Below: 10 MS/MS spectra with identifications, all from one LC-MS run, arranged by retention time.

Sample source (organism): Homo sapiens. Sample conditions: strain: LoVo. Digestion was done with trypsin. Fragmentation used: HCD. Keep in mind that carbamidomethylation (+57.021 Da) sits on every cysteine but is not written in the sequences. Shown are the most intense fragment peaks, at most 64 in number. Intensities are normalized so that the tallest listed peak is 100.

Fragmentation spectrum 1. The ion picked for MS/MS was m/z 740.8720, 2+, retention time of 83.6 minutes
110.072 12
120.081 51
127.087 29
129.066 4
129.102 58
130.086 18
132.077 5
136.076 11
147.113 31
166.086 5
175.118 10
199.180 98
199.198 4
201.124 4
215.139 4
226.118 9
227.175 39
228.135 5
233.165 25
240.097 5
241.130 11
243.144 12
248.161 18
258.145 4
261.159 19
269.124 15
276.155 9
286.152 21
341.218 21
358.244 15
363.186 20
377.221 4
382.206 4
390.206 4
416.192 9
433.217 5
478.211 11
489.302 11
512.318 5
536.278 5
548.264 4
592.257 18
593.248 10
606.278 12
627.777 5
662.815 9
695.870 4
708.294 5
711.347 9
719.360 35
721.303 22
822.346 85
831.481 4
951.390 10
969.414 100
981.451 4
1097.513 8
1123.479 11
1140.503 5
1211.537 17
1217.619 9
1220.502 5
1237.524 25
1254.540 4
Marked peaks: y_1 +K at 147.11 | y_2 +E at 276.16 | y_3 +S at 363.19 | y_4 +D at 478.21 | y_5 +N at 592.26 | y_6 +E at 721.30 | y_7 +T at 822.35 | y_8 +F at 969.41 | y_9 +K at 1097.51 | y_10^2+ +N at 606.28 | y_11^2+ +L at 662.82 | b_4 at 512.32 | y_1-NH3 at 130.09 | y_2-H2O at 258.15 | a_1 at 129.10 | internal LN at 228.14 | internal NK at 243.14 | internal KFT at 377.22 | imm(F) at 120.08
Shortlist:
1. [Carbamyl]-LLNKFTENDSEK, 90%
2. LLNK[Carbamyl]FTENDSEK, 5%
Modifications: carbamylation on the N-terminus
Chemical formula: C63H101N17O24
Calculated mass: 1479.7205 Da
Protein: Beta-catenin-like protein 1 (CTNNBL1, Q8WYA6)
Position in protein: 426-437

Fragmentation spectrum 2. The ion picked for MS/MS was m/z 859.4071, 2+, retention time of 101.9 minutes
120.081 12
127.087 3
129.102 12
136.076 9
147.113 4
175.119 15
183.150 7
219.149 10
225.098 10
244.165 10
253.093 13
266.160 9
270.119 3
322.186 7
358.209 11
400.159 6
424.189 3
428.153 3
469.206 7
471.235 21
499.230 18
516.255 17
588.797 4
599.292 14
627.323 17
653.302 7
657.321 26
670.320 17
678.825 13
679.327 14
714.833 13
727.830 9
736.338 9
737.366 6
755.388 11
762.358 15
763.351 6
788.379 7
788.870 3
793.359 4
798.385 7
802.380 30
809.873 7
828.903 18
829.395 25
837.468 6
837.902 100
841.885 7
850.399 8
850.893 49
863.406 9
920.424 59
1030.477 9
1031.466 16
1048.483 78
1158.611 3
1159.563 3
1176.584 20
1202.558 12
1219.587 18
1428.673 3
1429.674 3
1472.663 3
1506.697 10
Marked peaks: y_1 +R at 175.12 | y_2 +F at 322.19 | y_5 +GGY at 599.29 | y_6 +Y at 762.36 | y_7 +T at 863.41 | y_8 +G at 920.42 | y_9 +Q at 1048.48 | y_10 +K at 1176.58 | y_10^2+ at 588.80 | y_11^2+ +H at 657.32 | y_12 +D at 1428.67 | y_12^2+ at 714.83 | y_13^2+ +F at 788.38 | b_5 at 670.32 | b_6 +Q at 798.39 | y_9-H2O at 1030.48 | y_9-NH3 at 1031.47 | y_10-NH3 at 1159.56 | b_5-NH3 at 653.30 | b_13-H2O^2+ at 763.35 | p-H2O^2+ at 850.40 | p-NH3^2+ at 850.89 | internal DH-CO at 225.10 | internal DH at 253.09 | internal HK at 266.16 | internal FDH at 400.16 | imm(F) at 120.08 | imm(Y) at 136.08 | y_12 iso1 at 1429.67
Shortlist:
1. [Carbamyl]-VFDHKQGTYGGYFR, 95%
Modifications: carbamylation on the N-terminus
Chemical formula: C79H108N22O22
Calculated mass: 1716.8009 Da

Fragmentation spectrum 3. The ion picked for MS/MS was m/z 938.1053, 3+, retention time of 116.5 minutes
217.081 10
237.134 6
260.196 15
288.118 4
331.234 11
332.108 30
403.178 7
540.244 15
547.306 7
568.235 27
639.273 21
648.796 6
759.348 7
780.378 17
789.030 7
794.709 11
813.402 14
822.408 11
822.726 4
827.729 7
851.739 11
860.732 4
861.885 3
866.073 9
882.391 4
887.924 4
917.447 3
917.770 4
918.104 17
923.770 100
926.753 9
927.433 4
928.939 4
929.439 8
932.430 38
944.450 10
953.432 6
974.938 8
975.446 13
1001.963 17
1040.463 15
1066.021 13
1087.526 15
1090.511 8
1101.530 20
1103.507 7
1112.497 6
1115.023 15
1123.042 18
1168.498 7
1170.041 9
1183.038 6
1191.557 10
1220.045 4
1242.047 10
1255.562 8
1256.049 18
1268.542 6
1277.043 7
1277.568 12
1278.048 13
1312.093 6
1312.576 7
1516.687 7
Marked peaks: y_2 +IK at 260.20 | y_3 +A at 331.23 | y_5 +SE at 547.31 | y_9 at 1090.51 | y_14 at 1516.69 | y_17^2+ +NTR at 944.45 | y_18^2+ +D at 1001.96 | y_19^2+ +K[Carbamyl] at 1087.53 | y_20^2+ +A at 1123.04 | y_21^2+ +H at 1191.56 | y_22^3+ +V at 827.73 | y_23^3+ +D at 866.07 | b_2 +TD at 217.08 | b_3 +D at 332.11 | b_5 +VH at 568.24 | b_6 +A at 639.27 | b_11^2+ at 648.80 | b_16^2+ at 861.89 | b_18^2+ +PE at 974.94 | b_19^2+ +M at 1040.46 | b_23^2+ at 1277.04 | y_8-H2O at 975.45 | y_21-NH3^2+ at 1183.04 | b_21-NH3^2+ at 1168.50 | b_23-NH3^2+ at 1268.54 | p-NH3^3+ at 932.43 | internal VH at 237.13 | internal SEA at 288.12
Shortlist:
1. TDDVHAK[Carbamyl]DNTRPGANSPEMWSEAIK, 95%
Modifications: carbamylation on K7
Chemical formula: C117H182N36O43S
Calculated mass: 2811.2882 Da
Protein: ATP-dependent RNA helicase DDX1 (DDX1, Q92499)
Position in protein: 466-490

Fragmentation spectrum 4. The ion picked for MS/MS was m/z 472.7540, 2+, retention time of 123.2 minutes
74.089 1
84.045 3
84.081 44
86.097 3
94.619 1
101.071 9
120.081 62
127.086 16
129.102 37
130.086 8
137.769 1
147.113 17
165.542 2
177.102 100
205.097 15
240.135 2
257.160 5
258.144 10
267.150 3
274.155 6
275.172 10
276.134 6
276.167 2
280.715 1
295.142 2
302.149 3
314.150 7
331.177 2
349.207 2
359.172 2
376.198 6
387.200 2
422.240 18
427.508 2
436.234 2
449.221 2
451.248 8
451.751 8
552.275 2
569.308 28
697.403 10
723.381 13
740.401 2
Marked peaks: y_1 +K at 147.11 | y_2 +Q at 275.17 | y_3 +F at 422.24 | y_4 +F at 569.31 | y_5 +K at 697.40 | y_5^2+ at 349.21 | b_3 +[Carbamyl]-GFK at 376.20 | y_1-H2O at 129.10 | y_1-NH3 at 130.09 | y_2-H2O at 257.16 | y_2-NH3 at 258.14 | b_3-NH3 at 359.17 | imm(Q-NH3) at 84.05 | imm(K-NH3) at 84.08 | imm(Q) at 101.07 | imm(F) at 120.08
Shortlist:
1. [Carbamyl]-GFKFFQK, 99%
Modifications: carbamylation on the N-terminus
Chemical formula: C47H65N11O10
Calculated mass: 943.4916 Da
Protein: Polypyrimidine tract-binding protein 1 (PTBP1, P26599)
Position in protein: 509-515

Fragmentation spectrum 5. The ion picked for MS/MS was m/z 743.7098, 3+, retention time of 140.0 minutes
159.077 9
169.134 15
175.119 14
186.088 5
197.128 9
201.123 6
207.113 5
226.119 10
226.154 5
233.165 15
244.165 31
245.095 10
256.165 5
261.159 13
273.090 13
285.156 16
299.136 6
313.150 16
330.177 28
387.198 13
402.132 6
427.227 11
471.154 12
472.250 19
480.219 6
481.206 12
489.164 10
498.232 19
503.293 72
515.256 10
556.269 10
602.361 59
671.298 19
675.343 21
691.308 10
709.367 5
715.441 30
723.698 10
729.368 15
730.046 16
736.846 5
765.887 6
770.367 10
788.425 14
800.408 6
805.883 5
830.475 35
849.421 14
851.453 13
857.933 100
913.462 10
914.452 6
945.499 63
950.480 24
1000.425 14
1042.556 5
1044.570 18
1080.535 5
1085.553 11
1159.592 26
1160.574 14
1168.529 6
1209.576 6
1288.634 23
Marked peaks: y_1 +R at 175.12 | y_4 +SQL at 503.29 | y_5 +V at 602.36 | y_6 +L at 715.44 | y_7 +D at 830.48 | y_8 +D at 945.50 | y_9 +V at 1044.57 | y_10 +D at 1159.59 | y_11 +E at 1288.63 | y_13^2+ +NK at 765.89 | y_15^2+ +PS at 857.93 | y_17^2+ +GQ at 950.48 | b_3 +[Carbamyl]-TGK at 330.18 | b_4 +G at 387.20 | b_5 +Q at 515.26 | y_14-H2O^2+ at 800.41 | y_15-NH3^2+ at 849.42 | b_3-NH3 at 313.15 | b_5-NH3 at 498.23 | b_11-NH3 at 1168.53 | internal GQ at 186.09 | internal QP at 226.12 | internal PSN at 299.14 | internal PSNK at 427.23 | internal PSNKE at 556.27 | internal PSNKED at 671.30
Shortlist:
1. [Carbamyl]-TGKGQPSNKEDVDDLVSQLR, 99%
Modifications: carbamylation on the N-terminus
Chemical formula: C91H153N29O36
Calculated mass: 2228.1033 Da
Protein: Nucleoprotein TPR (TPR, P12270)
Position in protein: 923-942

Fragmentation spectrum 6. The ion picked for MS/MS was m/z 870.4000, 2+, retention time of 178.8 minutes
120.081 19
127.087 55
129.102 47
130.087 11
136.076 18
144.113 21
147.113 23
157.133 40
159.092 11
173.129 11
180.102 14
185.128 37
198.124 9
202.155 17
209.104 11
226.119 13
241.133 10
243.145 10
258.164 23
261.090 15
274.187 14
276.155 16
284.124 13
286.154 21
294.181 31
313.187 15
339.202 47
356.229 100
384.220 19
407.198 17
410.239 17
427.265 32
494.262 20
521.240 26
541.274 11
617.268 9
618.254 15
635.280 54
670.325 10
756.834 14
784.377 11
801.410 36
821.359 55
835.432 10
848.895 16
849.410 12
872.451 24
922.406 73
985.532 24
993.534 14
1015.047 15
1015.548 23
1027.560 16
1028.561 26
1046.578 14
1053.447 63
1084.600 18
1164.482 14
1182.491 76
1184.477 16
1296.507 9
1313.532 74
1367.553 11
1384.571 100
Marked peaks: y_1 +K at 147.11 | y_2 +E at 276.16 | y_3 +M at 407.20 | y_4 +N at 521.24 | y_5 +N at 635.28 | y_6 +W at 821.36 | y_7 +T at 922.41 | y_8 +M at 1053.45 | y_9 +E at 1182.49 | y_10 +M at 1313.53 | y_11 +A at 1384.57 | y_12^2+ +K at 756.83 | b_3 +[Carbamyl]-ALK at 356.23 | b_4 +A at 427.27 | y_1-H2O at 129.10 | y_1-NH3 at 130.09 | y_5-H2O at 617.27 | y_5-NH3 at 618.25 | y_9-H2O at 1164.48 | y_10-NH3 at 1296.51 | b_3-NH3 at 339.20 | b_4-NH3 at 410.24 | b_5-NH3 at 541.27 | b_6-NH3 at 670.33 | internal ME at 261.09 | imm(W) at 159.09
Shortlist:
1. [Carbamyl]-ALKAMEMTWNNMEK, 99%
Modifications: carbamylation on the N-terminus
Chemical formula: C73H118N20O23S3
Calculated mass: 1738.7841 Da
Protein: Nucleolar transcription factor 1 (UBTF, P17480)
Position in protein: 511-524

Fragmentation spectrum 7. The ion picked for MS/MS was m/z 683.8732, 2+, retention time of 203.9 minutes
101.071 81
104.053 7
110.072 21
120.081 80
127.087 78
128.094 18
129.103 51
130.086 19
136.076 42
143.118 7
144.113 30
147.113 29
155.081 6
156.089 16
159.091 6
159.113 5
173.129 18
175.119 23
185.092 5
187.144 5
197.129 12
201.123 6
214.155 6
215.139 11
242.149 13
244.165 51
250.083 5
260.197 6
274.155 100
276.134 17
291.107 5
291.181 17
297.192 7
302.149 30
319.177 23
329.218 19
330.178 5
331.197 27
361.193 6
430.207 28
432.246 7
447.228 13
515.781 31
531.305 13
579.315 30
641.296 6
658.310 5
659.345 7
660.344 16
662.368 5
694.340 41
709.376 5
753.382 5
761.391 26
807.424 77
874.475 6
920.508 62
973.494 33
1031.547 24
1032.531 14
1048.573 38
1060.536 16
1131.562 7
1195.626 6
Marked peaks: y_1 +K at 147.11 | y_2 +P at 244.17 | y_3 +S at 331.20 | y_4 +T at 432.25 | y_5 +F at 579.32 | y_6 +D at 694.34 | y_7 +L at 807.42 | y_8 +I at 920.51 | y_9 +Q at 1048.57 | y_10 +F at 1195.63 | b_2 +[Carbamyl]-KF at 319.18 | y_1-H2O at 129.10 | y_1-NH3 at 130.09 | y_9-NH3 at 1031.55 | y_9-H2O^2+ at 515.78 | b_2-NH3 at 302.15 | b_3-NH3 at 430.21 | a_1 at 144.11 | a_2 at 291.18 | internal SP at 185.09 | internal QI-CO at 214.16 | internal QI at 242.15 | internal FQ at 276.13 | imm(Q) at 101.07 | imm(F) at 120.08
Shortlist:
1. [Carbamyl]-KFQILDFTSPK, 98%
Modifications: carbamylation on the N-terminus
Chemical formula: C64H99N15O18
Calculated mass: 1365.7293 Da
Protein: Large ribosomal subunit protein uL1m (MRPL1, Q9BYD6)
Position in protein: 108-118

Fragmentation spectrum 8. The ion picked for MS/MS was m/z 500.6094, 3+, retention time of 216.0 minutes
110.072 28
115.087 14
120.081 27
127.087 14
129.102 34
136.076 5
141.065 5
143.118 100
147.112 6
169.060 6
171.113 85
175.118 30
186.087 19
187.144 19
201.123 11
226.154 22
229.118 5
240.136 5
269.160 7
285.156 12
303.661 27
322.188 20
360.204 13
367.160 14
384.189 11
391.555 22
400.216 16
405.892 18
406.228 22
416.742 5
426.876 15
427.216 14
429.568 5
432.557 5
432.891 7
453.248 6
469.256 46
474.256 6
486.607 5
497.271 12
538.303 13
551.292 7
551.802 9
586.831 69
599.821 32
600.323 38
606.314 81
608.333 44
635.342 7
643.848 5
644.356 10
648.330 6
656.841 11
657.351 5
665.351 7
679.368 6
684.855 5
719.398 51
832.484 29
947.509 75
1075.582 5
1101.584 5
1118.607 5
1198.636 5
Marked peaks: y_1 +R at 175.12 | y_2 +F at 322.19 | y_3 +F at 469.26 | y_4 +H at 606.31 | y_4^2+ at 303.66 | y_5 +I at 719.40 | y_5^2+ at 360.20 | y_6 +I at 832.48 | y_6^2+ at 416.74 | y_7 +D at 947.51 | y_7^2+ at 474.26 | y_8^2+ +K at 538.30 | y_9^2+ +P at 586.83 | y_9^3+ at 391.56 | y_10^2+ +N at 643.85 | y_10^3+ at 429.57 | y_11^2+ +A at 679.37 | y_11^3+ at 453.25 | y_10-NH3^2+ at 635.34 | a_1 at 115.09 | internal AN at 186.09 | internal DI-CO at 201.12 | internal PK at 226.15 | internal DI at 229.12 | imm(H) at 110.07 | imm(F) at 120.08
Shortlist:
1. [Carbamyl]-VANPKDIIHFFR, 98%
Modifications: carbamylation on the N-terminus
Chemical formula: C70H106N20O17
Calculated mass: 1498.8045 Da
Protein: Double-strand break repair protein MRE11 (MRE11, P49959)
Position in protein: 389-400

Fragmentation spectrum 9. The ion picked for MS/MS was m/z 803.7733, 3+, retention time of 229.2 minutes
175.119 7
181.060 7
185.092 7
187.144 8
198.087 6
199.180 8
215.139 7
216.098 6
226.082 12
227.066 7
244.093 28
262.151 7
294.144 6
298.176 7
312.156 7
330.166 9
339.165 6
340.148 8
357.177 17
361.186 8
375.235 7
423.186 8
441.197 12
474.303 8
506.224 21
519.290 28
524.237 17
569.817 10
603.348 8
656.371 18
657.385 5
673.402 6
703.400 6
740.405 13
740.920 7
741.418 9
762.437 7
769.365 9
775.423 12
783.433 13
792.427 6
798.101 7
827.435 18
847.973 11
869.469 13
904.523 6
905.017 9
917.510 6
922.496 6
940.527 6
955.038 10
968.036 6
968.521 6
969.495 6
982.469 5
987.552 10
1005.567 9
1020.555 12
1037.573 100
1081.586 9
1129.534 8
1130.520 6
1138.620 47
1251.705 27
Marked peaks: y_1 +R at 175.12 | y_2 +S at 262.15 | y_3 +I at 375.24 | y_4 +V at 474.30 | y_5 +E at 603.35 | y_6 +H at 740.41 | y_7 +S at 827.44 | y_8 +L at 940.53 | y_9 +P at 1037.57 | y_9^2+ at 519.29 | y_10 +T at 1138.62 | y_10^2+ at 569.82 | y_11 +L at 1251.71 | y_13^2+ +TK[Carbamyl] at 762.44 | b_2 +QD at 244.09 | b_3 +L at 357.18 | y_9-NH3 at 1020.56 | y_12-NH3^2+ at 703.40 | y_16-NH3^2+ at 917.51 | y_17-NH3^2+ at 968.04 | b_2-H2O at 226.08 | b_2-NH3 at 227.07 | b_3-H2O at 339.17 | b_3-NH3 at 340.15 | b_4-NH3 at 441.20 | b_7-H2O at 769.37 | b_9-H2O at 969.50 | a_2 at 216.10 | p-NH3^3+ at 798.10 | internal LT-CO at 187.14 | internal LT at 215.14 | internal PLS at 298.18 | internal DLT-H2O at 312.16 | internal DLT at 330.17
Shortlist:
1. QDLTTLDVTK[Carbamyl]LTPLSHEVISR, 85%
2. [Carbamyl]-QDLTTLDVTKLTPLSHEVISR, 10%
Modifications: carbamylation on K10
Chemical formula: C104H177N29O36
Calculated mass: 2408.2911 Da

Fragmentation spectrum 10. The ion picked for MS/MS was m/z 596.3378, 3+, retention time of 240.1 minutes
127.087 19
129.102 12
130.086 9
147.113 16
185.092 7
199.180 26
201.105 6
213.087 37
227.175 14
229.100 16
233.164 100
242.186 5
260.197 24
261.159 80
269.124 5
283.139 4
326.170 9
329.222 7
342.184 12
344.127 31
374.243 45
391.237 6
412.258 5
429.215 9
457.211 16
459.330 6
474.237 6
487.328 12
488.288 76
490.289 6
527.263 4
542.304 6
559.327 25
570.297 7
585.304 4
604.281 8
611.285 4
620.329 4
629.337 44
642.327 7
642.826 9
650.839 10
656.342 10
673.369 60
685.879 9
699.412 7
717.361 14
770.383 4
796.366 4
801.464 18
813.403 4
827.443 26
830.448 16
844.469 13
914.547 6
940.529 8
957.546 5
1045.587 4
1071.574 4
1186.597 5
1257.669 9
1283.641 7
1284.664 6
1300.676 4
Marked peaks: y_1 +K at 147.11 | y_2 +L at 260.20 | y_3 +M at 391.24 | y_4 +P at 488.29 | y_5 +A at 559.33 | y_6 +N at 673.37 | y_7 +K[Carbamyl] at 844.47 | y_8 +L at 957.55 | y_11 +PDM at 1300.68 | y_11^2+ at 650.84 | b_2 +FL at 261.16 | b_3 +I at 374.24 | b_4 +L at 487.33 | b_6 +PD at 699.41 | b_7 +M at 830.45 | y_1-H2O at 129.10 | y_1-NH3 at 130.09 | y_2-H2O at 242.19 | y_5-NH3 at 542.30 | y_6-NH3 at 656.34 | y_7-NH3 at 827.44 | y_8-NH3 at 940.53 | y_9-NH3 at 1071.57 | y_10-NH3 at 1186.60 | y_11-NH3 at 1283.64 | y_11-NH3^2+ at 642.33 | a_2 at 233.16 | a_4 at 459.33 | internal PD-CO at 185.09 | internal LI-CO at 199.18 | internal PM-CO at 201.11 | internal PD at 213.09 | internal LI at 227.18 | internal PM at 229.10 | internal NAP at 283.14 | internal LPD at 326.17 | internal PML at 342.18 | internal PDM at 344.13 | internal LPDM at 457.21 | y_11-NH3^2+ iso1 at 642.83
Shortlist:
1. FLILPDMLK[Carbamyl]NAPMLK, 99%
Modifications: carbamylation on K9
Chemical formula: C83H139N19O20S2
Calculated mass: 1785.9885 Da
Protein: Small nuclear ribonucleoprotein Sm D3 (SNRPD3, P62318)
Position in protein: 70-84